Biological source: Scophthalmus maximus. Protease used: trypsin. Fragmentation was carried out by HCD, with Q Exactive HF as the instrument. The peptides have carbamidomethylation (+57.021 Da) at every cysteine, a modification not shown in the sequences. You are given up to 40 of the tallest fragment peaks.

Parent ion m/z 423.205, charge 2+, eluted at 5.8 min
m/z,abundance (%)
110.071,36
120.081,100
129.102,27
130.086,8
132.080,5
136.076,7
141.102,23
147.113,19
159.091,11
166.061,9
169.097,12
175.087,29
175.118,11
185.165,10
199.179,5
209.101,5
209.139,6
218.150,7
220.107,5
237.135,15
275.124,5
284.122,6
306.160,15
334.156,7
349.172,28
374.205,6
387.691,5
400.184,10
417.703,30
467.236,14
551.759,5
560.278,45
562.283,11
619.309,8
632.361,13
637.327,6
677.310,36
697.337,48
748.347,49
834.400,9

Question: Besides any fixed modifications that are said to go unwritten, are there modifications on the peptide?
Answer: No reportable modification.

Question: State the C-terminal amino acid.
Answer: Lysine [K].

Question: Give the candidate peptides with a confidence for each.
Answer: PADSEQAK (confidence 99%)

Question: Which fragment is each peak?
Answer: [(147.113, "y1"), (218.150, "y2"), (562.283, "y5"), (677.310, "y6"), (748.347, "y7"), (169.097, "b2"), (284.122, "b3"), (129.102, "y1-H2O"), (130.086, "y1-NH3"), (141.102, "a2")]

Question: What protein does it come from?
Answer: Desmoplakin-like (F2P81_000545, A0A6A4TXT8), residues 807 to 814 (shared; other genes: 2).

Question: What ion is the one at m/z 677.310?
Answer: The signal at m/z 677.310 corresponds to y6, namely the last 6 residues (DSEQAK), charge 1+.